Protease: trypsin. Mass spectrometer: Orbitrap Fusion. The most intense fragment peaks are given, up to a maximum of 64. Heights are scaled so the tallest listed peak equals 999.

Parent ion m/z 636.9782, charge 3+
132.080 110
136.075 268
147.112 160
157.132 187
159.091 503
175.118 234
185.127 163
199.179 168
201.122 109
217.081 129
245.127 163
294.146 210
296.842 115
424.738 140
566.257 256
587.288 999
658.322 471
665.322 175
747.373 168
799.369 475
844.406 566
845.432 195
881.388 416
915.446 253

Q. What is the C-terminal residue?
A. Residue: arginine (R).

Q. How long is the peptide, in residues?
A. 17 residues.

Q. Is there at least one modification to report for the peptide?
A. None.

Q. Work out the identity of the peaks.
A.
mz,ion
175.118,y1 +R
587.288,y5
294.146,y5 2+
658.322,y6 +A
844.406,y7 +W
915.446,y8 +A
566.257,b5
665.322,b6 +V
881.388,b8 +TD
157.132,internal-AL-CO
185.127,internal-AL
201.122,internal-VT
217.081,internal-TD
159.091,Imm-W

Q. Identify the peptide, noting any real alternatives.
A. EHDALVTDIAWAPNSNR (confidence 0.99)

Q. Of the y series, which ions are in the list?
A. y1, y5, y6, y7 and y8.

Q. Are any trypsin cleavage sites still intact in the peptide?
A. Missed sites: 0.